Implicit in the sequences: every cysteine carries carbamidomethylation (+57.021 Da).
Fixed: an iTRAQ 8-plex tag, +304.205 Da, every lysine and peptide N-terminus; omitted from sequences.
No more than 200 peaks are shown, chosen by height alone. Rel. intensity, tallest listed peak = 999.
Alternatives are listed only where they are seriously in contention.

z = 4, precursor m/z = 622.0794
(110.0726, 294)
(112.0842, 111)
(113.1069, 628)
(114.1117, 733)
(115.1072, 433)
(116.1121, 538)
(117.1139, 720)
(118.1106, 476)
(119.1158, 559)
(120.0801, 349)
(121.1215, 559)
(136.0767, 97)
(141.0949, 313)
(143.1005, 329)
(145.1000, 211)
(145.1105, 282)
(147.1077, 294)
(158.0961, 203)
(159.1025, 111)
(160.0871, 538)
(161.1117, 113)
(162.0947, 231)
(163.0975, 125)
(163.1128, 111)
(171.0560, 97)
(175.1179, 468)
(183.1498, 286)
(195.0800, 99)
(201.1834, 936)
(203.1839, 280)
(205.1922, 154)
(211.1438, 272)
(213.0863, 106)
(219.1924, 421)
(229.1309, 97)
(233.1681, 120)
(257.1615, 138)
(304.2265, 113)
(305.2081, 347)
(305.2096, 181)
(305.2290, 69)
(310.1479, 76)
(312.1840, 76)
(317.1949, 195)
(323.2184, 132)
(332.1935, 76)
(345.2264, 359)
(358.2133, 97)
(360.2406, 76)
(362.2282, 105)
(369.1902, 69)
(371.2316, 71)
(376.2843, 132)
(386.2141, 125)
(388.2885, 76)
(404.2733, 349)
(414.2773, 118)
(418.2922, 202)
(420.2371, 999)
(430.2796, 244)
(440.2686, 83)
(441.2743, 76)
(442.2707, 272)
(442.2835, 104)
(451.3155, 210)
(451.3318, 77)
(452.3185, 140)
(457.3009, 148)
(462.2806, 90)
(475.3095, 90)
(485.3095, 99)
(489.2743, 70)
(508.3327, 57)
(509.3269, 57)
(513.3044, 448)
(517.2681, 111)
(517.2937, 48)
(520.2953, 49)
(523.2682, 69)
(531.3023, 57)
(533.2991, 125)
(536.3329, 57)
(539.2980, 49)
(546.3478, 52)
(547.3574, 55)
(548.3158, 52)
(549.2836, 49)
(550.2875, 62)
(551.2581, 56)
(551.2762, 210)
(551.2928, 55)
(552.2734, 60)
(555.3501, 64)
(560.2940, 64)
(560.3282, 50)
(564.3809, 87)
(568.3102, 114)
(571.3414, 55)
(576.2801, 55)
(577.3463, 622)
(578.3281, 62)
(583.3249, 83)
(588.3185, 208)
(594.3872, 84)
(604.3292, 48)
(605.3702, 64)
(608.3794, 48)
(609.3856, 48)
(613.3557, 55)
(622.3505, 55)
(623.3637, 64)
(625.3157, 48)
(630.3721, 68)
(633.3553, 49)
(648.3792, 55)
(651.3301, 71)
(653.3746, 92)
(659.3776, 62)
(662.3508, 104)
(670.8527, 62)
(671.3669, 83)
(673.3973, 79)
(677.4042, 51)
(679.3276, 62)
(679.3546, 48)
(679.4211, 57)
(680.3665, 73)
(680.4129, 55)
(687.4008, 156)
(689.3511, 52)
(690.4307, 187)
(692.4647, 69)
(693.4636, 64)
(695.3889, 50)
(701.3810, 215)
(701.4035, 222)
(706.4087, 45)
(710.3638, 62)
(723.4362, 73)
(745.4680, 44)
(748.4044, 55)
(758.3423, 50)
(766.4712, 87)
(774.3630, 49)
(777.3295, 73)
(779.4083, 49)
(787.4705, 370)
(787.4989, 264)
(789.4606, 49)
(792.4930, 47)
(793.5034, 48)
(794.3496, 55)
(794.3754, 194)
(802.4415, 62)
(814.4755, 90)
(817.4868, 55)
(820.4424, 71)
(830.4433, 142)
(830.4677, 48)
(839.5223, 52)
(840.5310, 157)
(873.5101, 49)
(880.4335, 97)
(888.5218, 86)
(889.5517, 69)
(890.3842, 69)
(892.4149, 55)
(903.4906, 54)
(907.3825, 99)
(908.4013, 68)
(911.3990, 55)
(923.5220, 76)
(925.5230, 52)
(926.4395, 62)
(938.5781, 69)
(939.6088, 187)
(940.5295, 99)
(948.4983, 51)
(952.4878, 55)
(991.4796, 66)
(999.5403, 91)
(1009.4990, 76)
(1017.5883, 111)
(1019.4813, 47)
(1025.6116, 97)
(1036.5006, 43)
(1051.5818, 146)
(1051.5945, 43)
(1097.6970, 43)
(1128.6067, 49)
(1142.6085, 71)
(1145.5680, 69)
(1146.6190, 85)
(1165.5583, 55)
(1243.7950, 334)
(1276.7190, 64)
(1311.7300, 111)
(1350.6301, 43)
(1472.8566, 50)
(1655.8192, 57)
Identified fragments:
| m/z | ion |
|---|---|
| 175.1179 | y1 |
| 317.1949 | y3 |
| 159.1025 | y3^2 |
| 430.2796 | y4 |
| 577.3463 | y5 |
| 690.4307 | y6 |
| 787.4705 | y7 |
| 888.5218 | y8 |
| 1017.5883 | y9 |
| 1146.6190 | y10 |
| 420.2371 | b1 |
| 551.2762 | b2 |
| 679.3276 | b3 |
| 229.1309 | y2-17 |
| 560.3282 | y5-17 |
| 673.3973 | y6-17 |
| 1128.6067 | y10-18 |
| 890.3842 | b5-17 |
| 358.2133 | int. PLF |
| 113.1069 | reporter ion |
| 114.1117 | reporter ion |
| 115.1072 | reporter ion |
| 116.1121 | reporter ion |
| 117.1139 | reporter ion |
| 118.1106 | reporter ion |
| 119.1158 | reporter ion |
| 121.1215 | reporter ion |
Peptide candidates:
1. DMQNNKEETPLFLAAR (confidence 90%)
Modifications: only the fixed ones
Molecular formula: C94[13C]14H177N29[15N]2O33S
Calculated monoisotopic mass: 2484.3256 Da
Share of listed intensity explained: 31%
Protein match: Neurogenic locus notch homolog protein 1 (Notch1, Q01705)
Taxon: Mus musculus
Measured neutral mass: 2484.288 Da
Order taken from the database: N4-K6

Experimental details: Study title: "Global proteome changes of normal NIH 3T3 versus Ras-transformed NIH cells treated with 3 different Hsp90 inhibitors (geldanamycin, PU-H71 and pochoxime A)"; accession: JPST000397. Species: Mus musculus. Sample conditions: material: cultured fibroblast cells; time: 24 h treatment; medium: DMEM with 10% fetal bovine serum; mixed in run: normal NIH-3T3 and Ras-transformed NIH-3T3 cells treated with vehicle (DMSO), geldanamycin, PU-H71 or pochoxime A. The digesting enzyme was trypsin. Mass spectrometer used: TripleTOF 5600.